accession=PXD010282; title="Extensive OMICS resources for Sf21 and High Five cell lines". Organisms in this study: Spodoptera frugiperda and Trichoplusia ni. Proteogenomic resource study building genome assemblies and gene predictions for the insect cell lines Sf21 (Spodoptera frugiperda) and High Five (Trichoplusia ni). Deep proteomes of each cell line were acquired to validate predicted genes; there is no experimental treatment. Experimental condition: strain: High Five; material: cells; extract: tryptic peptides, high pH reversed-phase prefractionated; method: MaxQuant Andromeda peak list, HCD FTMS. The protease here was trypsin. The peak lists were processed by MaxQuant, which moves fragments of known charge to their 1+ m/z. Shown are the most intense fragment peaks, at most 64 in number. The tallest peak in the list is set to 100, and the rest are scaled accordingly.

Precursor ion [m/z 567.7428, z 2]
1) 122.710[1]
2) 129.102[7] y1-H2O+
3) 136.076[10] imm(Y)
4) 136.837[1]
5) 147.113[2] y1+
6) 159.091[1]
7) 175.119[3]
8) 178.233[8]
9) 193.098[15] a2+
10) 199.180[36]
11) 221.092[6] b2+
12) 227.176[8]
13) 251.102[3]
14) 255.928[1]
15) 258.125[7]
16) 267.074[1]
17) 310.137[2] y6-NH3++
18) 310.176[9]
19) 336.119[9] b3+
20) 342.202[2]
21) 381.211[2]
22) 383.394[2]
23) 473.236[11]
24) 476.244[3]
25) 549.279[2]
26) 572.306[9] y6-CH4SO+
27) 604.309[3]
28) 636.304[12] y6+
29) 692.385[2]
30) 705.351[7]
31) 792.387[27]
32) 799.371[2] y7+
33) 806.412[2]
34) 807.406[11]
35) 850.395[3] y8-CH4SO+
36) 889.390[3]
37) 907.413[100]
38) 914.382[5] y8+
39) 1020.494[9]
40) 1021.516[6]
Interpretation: GYDYPSTGM(+15.99)K [0.60]